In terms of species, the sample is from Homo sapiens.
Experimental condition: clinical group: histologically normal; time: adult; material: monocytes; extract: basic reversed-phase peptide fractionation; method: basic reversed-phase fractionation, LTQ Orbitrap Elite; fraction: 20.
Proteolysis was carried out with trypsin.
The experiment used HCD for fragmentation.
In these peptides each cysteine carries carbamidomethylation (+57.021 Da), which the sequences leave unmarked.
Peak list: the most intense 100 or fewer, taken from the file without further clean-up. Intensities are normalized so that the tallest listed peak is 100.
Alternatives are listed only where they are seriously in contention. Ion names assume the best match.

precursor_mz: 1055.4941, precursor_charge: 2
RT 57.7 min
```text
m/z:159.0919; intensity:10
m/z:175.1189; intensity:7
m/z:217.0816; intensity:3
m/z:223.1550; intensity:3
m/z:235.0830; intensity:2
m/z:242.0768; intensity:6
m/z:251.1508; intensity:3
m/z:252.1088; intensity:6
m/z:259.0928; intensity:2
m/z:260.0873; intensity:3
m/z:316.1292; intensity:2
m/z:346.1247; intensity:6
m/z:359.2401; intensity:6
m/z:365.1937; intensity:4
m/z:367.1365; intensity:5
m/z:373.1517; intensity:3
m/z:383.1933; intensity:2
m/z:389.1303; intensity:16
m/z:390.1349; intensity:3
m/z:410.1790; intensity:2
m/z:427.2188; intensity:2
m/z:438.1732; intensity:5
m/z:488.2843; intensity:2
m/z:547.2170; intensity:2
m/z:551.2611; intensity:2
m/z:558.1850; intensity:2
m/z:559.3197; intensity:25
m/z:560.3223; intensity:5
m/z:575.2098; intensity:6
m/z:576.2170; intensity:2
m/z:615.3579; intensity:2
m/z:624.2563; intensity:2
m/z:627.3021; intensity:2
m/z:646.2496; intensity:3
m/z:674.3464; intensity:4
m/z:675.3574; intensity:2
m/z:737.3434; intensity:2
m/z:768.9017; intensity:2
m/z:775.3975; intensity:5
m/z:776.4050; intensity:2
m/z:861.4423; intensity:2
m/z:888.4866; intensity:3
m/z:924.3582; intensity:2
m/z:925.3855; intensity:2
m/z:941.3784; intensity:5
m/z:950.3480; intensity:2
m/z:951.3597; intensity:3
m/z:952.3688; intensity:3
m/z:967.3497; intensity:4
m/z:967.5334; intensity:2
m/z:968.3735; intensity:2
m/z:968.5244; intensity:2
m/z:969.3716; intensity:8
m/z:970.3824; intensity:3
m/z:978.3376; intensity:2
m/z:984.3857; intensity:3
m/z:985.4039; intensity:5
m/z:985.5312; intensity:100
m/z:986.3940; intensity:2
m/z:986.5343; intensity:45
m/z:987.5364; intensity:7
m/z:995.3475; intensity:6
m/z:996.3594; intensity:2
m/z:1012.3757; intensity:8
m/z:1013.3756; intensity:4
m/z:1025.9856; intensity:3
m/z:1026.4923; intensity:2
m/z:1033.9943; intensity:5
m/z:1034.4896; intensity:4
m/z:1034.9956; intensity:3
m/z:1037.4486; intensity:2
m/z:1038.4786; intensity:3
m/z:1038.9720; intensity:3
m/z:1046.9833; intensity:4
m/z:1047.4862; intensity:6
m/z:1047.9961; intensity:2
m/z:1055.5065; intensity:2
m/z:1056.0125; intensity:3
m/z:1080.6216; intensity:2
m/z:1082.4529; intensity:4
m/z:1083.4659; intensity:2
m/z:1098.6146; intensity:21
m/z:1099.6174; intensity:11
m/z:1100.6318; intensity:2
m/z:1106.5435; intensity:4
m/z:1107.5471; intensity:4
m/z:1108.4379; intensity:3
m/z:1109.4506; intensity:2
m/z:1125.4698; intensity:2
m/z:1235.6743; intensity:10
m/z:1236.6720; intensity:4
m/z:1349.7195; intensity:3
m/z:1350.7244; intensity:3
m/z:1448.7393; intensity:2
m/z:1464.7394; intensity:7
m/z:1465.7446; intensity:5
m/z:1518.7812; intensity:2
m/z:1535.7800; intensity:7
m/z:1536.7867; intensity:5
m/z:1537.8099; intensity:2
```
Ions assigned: imm W = 159.0919, y1 = 175.1189, internal TD = 217.0816, internal HL-CO = 223.1550, b2-H2O = 242.0768, internal HL = 251.1508, internal NH = 252.1088, internal EE = 259.0928, b2 = 260.0873, internal EW = 316.1292, y3 = 359.2401, internal NHL = 365.1937, internal DNH = 367.1365, internal WAD = 373.1517, b3 = 389.1303, b3 iso1 = 390.1349, internal PLTD = 427.2188, internal ADNH = 438.1732, y4 = 488.2843, a4 = 547.2170, y5 = 559.3197, y5 iso1 = 560.3223, b4 = 575.2098, b4 iso1 = 576.2170, internal PLTDAE = 627.3021, b5 = 646.2496, y6 = 674.3464, y7 = 775.3975, y7 iso1 = 776.4050, y15^2 = 861.4423, y8 = 888.4866, a8 = 984.3857, y9 = 985.5312, y9 iso1 = 986.5343, y9 iso2 = 987.5364, b8-NH3 = 995.3475, b8-NH3 iso1 = 996.3594, b8 = 1012.3757, b8 iso1 = 1013.3756, precursor-NH3^2 = 1046.9833, precursor-NH3^2 iso1 = 1047.4862, precursor-NH3^2 iso2 = 1047.9961, y10 = 1098.6146, y10 iso1 = 1099.6174, b9-NH3 = 1108.4379, b9-NH3 iso1 = 1109.4506, b9 = 1125.4698, y11 = 1235.6743, y11 iso1 = 1236.6720, y12 = 1349.7195, y12 iso1 = 1350.7244, y13 = 1464.7394, y13 iso1 = 1465.7446, y14 = 1535.7800, y14 iso1 = 1536.7867
Best candidate: [+43.0058]-SEEWADNHLPLTDAELAR (0.99)
Mods: carbamylation on the N-terminus
Theoretical neutral mass: 2108.9763 Da
Share of listed intensity explained: 78%
Protein: Perilipin-3 (PLIN3, O60664)
Protein's organism: Homo sapiens
Observed mass: 2108.974 Da
Order not fixed by the main ion series: S1-E2, L16-A17